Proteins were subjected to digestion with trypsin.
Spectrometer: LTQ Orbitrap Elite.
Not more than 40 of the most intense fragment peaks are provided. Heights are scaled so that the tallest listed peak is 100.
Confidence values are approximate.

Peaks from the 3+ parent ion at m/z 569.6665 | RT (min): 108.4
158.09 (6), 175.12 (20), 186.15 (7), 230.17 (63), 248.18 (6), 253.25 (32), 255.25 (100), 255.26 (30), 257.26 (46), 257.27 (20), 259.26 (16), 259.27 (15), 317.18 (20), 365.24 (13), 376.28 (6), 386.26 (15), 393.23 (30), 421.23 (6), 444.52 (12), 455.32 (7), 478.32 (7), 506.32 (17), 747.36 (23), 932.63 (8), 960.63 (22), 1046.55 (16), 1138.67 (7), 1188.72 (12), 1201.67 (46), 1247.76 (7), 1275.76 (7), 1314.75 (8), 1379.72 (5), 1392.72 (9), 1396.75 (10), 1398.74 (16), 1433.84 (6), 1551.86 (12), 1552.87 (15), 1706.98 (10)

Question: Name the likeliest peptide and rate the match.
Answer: [TMT6plex]-YIPK[TMT6plex]PMSWAR
Match confidence: 99%
Also possible: none in contention

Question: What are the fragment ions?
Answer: 158.09 -> y1-17; 175.12 -> y1; 230.17 -> cleaved tag; 365.24 -> a1; 393.23 -> b1; 478.32 -> a2; 506.32 -> b2; 747.36 -> y6; 932.63 -> a4; 960.63 -> b4; 1188.72 -> b6; 1201.67 -> y8; 1247.76 -> a7; 1275.76 -> b7; 1314.75 -> y9; 1706.98 -> precursor

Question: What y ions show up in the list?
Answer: y1, y6, y8 and y9.

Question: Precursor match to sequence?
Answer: Calc. m/z 569.6654, error +1.9 ppm.

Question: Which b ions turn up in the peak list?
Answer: b1, b2, b4, b6 and b7.

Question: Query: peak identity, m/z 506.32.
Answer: Ion: b2. m/z: 506.32. Corresponds to the first 2 residues (YI), charge 1+.